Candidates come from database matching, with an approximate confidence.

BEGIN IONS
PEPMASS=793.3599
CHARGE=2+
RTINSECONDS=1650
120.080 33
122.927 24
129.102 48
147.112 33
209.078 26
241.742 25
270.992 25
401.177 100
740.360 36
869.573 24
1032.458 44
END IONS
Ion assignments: 401.18: b3, 129.10: y1-H2O, 1032.46: b8, 740.36: b6, 120.08: imm(F), 147.11: y1
Top candidate: REDPEIYEFMEK
Match confidence: very likely, 90%
Runners-up: -
PTMs: none
Theoretical neutral mass: 1584.7130 Da
Cleavages seen: 4 of 11
Protein's organism: Eubacterium maltosivorans
Order not fixed by the main ion series: R1-D3, P4-I6, Y7-E8, F9-E11

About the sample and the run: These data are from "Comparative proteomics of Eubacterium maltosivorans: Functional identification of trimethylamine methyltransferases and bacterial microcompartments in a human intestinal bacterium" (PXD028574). Species: Eubacterium maltosivorans. Sample conditions: material: cells; medium: basal medium with 2.5 g/L peptone and 2.5 g/L yeast extract; treatment: betaine; dose: 20 mM; time: late exponential phase. Digested with trypsin. The measurements used Orbitrap Exploris 480 as the mass spectrometer and HCD for fragmentation.